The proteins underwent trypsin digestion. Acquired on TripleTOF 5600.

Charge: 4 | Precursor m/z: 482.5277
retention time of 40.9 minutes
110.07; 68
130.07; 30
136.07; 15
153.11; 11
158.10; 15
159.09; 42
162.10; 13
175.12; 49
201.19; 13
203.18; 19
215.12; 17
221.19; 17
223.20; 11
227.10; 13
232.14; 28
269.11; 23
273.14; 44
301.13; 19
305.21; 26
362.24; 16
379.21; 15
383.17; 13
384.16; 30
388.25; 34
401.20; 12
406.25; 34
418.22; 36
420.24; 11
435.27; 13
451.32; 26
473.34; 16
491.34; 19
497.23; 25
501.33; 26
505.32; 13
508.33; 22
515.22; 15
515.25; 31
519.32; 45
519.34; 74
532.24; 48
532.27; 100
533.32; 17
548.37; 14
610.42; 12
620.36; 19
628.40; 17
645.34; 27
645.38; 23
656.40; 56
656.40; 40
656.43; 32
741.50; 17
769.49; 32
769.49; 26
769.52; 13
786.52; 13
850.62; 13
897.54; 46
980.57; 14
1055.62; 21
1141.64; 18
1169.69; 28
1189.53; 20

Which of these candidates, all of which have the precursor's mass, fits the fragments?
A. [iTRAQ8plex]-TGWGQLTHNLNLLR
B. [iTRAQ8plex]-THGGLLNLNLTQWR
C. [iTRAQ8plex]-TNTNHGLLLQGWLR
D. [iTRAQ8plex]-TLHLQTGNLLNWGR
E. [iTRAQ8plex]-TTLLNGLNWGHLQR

Answer: D, [iTRAQ8plex]-TLHLQTGNLLNWGR.

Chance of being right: 0.99
Fragment annotation: 110.07 imm(H) | 158.10 y1-NH3 | 159.09 imm(W) | 175.12 y1 | 215.12 y2-NH3 | 232.14 y2 | 273.14 NW-CO internal | 301.13 NW internal | 379.21 HLQ internal | 401.20 y3-NH3 | 406.25 b1 | 418.22 y3 | 491.34 a2 | 501.33 b2-H2O | 519.34 b2 | 532.27 y4 | 628.40 a3 | 645.34 y5 | 656.40 b3 | 741.50 a4 | 769.49 b4 | 897.54 b5 | 980.57 b6-H2O | 1055.62 b7